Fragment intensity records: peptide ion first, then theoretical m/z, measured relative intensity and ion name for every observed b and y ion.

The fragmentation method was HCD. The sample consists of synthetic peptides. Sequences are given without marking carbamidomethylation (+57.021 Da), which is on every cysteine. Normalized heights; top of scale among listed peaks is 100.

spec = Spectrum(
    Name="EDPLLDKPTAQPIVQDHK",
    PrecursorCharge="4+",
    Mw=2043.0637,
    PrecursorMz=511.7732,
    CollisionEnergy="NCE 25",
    peakList={
    147.113: (2, "y1"),
    200.103: (2, "y3(2+)"),
    245.077: (19, "b2"),
    284.172: (14, "y2"),
    313.666: (6, "y5(2+)"),
    342.130: (2, "b3"),
    399.199: (4, "y3"),
    411.891: (10, "y11(3+)"),
    418.735: (50, "y7(2+)"),
    454.589: (8, "y12(3+)"),
    455.214: (2, "b4"),
    492.932: (41, "y13(3+)"),
    518.283: (3, "y9(2+)"),
    527.257: (20, "y4"),
    530.626: (67, "y14(3+)"),
    540.782: (1, "b10(2+)"),
    568.321: (19, "y15(3+)"),
    568.807: (3, "y10(2+)"),
    600.672: (100, "y16(3+)"),
    604.812: (4, "b11(2+)"),
    617.333: (36, "y11(2+)"),
    626.326: (70, "y5"),
    639.014: (3, "y17(3+)"),
    681.380: (4, "y12(2+)"),
    683.325: (3, "b6"),
    738.894: (10, "y13(2+)"),
    739.410: (14, "y6"),
    759.414: (1, "b14(2+)"),
    795.436: (18, "y14(2+)"),
    836.462: (51, "y7"),
    851.978: (5, "y15(2+)")
}
)

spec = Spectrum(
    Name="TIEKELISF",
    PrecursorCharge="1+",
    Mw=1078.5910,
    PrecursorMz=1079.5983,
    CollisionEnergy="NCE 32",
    peakList={
    215.139: (26, "b2"),
    253.118: (8, "y2"),
    344.182: (21, "b3"),
    472.277: (30, "b4"),
    601.319: (100, "b5"),
    714.403: (96, "b6"),
    736.424: (12, "y6"),
    827.487: (62, "b7"),
    914.519: (11, "b8")
}
)

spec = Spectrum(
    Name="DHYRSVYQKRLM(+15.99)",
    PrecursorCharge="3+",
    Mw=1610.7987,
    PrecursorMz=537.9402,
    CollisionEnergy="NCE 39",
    peakList={
    127.050: (22, "b2(2+)"),
    166.053: (45, "y1"),
    253.093: (100, "b2"),
    279.137: (6, "y2"),
    286.632: (17, "b4(2+)"),
    330.148: (35, "b5(2+)"),
    379.683: (22, "b6(2+)"),
    416.156: (5, "b3"),
    427.731: (7, "y6(2+)"),
    435.238: (16, "y3"),
    461.214: (9, "b7(2+)"),
    525.244: (7, "b8(2+)"),
    563.333: (39, "y4"),
    598.832: (14, "y9(2+)"),
    659.290: (14, "b5"),
    667.342: (11, "b10(2+)"),
    680.364: (76, "y10(2+)"),
    691.392: (35, "y5"),
    758.358: (28, "b6"),
    854.455: (19, "y6"),
    921.421: (9, "b7")
}
)